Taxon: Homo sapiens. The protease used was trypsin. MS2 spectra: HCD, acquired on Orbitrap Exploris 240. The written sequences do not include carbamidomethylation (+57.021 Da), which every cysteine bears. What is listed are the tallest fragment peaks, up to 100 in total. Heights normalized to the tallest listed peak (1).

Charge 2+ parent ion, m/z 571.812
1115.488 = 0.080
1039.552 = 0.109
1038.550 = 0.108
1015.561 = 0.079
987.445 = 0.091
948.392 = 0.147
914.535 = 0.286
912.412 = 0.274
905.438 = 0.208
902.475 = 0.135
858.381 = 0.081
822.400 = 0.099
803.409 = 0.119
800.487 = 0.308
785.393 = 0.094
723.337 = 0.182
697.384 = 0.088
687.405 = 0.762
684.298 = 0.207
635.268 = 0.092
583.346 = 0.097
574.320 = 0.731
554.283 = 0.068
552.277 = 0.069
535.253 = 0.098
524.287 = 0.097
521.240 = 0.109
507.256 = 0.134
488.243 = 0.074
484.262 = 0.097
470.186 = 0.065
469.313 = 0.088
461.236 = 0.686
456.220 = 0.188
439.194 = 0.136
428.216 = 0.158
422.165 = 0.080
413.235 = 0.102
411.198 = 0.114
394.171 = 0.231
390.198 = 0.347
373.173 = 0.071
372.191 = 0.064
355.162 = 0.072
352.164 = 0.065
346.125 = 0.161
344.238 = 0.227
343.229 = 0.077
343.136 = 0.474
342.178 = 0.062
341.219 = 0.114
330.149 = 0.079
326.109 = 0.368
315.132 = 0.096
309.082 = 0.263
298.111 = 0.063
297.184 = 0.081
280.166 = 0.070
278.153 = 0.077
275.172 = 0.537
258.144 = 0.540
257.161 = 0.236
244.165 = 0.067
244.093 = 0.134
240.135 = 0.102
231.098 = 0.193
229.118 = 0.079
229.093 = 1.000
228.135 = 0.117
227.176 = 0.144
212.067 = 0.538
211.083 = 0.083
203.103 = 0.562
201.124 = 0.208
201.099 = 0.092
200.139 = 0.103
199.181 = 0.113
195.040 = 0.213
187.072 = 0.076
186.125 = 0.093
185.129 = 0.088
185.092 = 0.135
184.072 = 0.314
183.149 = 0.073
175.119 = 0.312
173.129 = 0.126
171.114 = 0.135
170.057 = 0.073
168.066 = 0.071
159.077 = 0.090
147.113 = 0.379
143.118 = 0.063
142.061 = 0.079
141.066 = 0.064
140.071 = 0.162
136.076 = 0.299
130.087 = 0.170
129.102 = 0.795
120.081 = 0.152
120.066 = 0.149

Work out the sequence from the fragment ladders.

Charge 2+ and m/z 571.812 put the neutral mass of the precursor at 1141.609 Da.

y series, reading in from the C-terminus, initial value water plus a proton (19.018):
y1 147.113: +128.095 = K
y2 275.172: +128.059 = Q
y3 390.198: +115.026 = D
y4 461.236: +71.038 = A
y5 574.320: +113.084 = L/I
y6 687.405: +113.085 = L/I
y7 800.487: +113.082 = L/I
y8 914.535: +114.048 = N
From the final y ion to the full peptide (MH+): 228.08 = a gap (could be M + P, or N + N, in either order)

Starting from a proton (1.007), the b series reads from the N-terminus:
b2 229.093: +228.086 = a gap (could be M + P, or N + N, in either order)
b3 343.136: +114.043 = N
b4 456.220: +113.084 = L/I

Reading, N- to C-terminus: <gap 228.086>NLLLADQK (unresolved stretches are given as masses). Mass does not tell L from I, so L stands for either.

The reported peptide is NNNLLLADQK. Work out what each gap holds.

228.086 = NN (calculated 228.086)
The peptide's calculated mass is 1141.609 Da.

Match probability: 0.99
Identified fragments:
  129.102 y1-H2O+
  130.087 y1-NH3+
  147.113 y1+
  159.077 AD-CO internal
  185.129 LA internal
  187.072 AD internal
  199.181 LL-CO internal
  200.139 NL-CO internal
  201.099 a2+
  211.083 b2-H2O+
  212.067 b2-NH3+
  227.176 LL internal
  228.135 NL internal
  229.093 b2+
  244.093 DQ internal
  257.161 y2-H2O+
  258.144 y2-NH3+
  275.172 y2+
  315.132 ADQ internal
  326.109 b3-NH3+
  341.219 NLL internal
  342.178 NNL internal
  343.136 b3+
  372.191 y3-H2O+
  373.173 y3-NH3+
  390.198 y3+
  428.216 LADQ internal
  439.194 b4-NH3+
  456.220 b4+
  461.236 y4+
  552.277 b5-NH3+
  574.320 y5+
  687.405 y6+
  800.487 y7+
  914.535 y8+